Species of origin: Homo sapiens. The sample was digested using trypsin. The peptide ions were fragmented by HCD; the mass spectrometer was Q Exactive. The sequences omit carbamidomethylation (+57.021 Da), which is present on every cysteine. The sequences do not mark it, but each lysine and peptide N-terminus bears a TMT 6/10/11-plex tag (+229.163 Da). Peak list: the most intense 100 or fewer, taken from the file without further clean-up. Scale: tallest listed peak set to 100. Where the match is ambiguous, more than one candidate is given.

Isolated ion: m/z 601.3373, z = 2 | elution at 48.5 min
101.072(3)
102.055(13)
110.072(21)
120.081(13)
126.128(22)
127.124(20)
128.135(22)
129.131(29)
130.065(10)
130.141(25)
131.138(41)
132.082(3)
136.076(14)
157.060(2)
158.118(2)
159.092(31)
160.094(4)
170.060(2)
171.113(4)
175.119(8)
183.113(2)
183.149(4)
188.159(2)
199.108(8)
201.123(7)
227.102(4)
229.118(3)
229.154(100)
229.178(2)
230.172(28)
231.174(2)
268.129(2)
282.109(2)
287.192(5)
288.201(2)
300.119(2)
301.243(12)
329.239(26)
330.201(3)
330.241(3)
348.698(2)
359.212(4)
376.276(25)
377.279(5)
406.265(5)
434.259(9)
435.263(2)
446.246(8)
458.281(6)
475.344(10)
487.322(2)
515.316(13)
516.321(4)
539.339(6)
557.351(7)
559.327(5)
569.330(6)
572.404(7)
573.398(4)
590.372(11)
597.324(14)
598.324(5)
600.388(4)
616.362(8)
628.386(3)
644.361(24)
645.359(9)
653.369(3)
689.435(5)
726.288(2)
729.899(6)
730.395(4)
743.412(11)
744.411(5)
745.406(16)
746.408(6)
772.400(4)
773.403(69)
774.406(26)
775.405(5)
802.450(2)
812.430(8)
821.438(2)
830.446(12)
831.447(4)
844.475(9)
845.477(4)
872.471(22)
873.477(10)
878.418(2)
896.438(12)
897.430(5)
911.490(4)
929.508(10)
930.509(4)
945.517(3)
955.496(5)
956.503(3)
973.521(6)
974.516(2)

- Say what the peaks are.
  imm E (102.055), reporter (126.128), reporter (127.124), reporter (128.135), reporter (129.131), reporter (130.141), reporter (131.138), imm W (159.092), imm W M+1 (160.094), internal TP-CO (171.113), internal VT-H2O (183.113), internal TP (199.108), internal VT (201.123), internal EV (229.118), y2 (229.154), whole tag (230.172), whole tag M+1 (231.174), a1 (301.243), b1 (329.239), y3 (330.201), b1 M+1 (330.241), a2 (487.322), b2 (515.316), b2 M+1 (516.321), a3 (616.362), b3 (644.361), b3 M+1 (645.359), a4 (745.406), a4 M+1 (746.408), b4 (773.403), b4 M+1 (774.406), b4 M+2 (775.405), a5 (844.475), a5 M+1 (845.477), b5 (872.471), b5 M+1 (873.477), b6 (973.521), b6 M+1 (974.516)

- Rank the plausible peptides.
  VWEEVTPL - 95%

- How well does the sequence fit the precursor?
  Expected m/z 601.3369; deviation +0.6 ppm.

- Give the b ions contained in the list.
  b1, b2, b3, b4, b5 and b6.

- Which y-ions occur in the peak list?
  y2 and y3.